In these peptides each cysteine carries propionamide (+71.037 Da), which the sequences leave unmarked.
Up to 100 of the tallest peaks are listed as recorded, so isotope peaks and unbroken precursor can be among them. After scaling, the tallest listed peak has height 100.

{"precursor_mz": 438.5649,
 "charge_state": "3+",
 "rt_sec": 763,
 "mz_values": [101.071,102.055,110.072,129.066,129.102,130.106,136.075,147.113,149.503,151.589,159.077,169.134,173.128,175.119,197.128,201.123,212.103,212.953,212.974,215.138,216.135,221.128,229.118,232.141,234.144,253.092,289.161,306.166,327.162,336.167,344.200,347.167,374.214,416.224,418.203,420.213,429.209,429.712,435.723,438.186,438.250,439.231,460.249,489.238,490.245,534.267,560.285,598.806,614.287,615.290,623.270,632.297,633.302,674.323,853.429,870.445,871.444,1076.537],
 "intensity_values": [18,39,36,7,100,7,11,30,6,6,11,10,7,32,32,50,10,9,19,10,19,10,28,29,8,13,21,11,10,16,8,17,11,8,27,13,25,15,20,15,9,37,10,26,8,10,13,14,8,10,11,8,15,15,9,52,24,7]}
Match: VESKPVNAAEGGR
Certainty: 99%
Modified residues: none
Molecular formula: C54H92N18O20
Mass error: -0.5 ppm
Explained intensity: 38%
Bonds covered: 9 of 12
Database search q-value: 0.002
Taxon: Bos taurus
Stretches of unproven order: V1-E2, S3-K4, P5-V6
Annotated peaks: 175.119 (y1 +R), 232.141 (y2 +G), 289.161 (y3 +G), 418.203 (y4 +E), 489.238 (y5 +A), 560.285 (y6 +A), 674.323 (y7 +N), 870.445 (y9 +PV), 435.723 (y9^2), 229.118 (b2 +VE), 853.429 (y9-NH3), 598.806 (y12-H2O^2), 201.123 (a2), 102.055 (imm. E), 490.245 (y5 iso1), 871.444 (y9 iso1)

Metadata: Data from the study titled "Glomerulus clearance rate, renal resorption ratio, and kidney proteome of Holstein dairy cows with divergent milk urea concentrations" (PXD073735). The specimen is from Bos taurus. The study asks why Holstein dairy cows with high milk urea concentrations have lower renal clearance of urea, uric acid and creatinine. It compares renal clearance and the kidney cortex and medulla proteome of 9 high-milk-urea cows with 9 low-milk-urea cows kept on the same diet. Recorded for this sample: strain: German Holstein; material: kidney cortex and medulla; medium: total mixed ration, 15% crude protein. Proteolysis: trypsin. The instrument in this experiment was Q Exactive HF.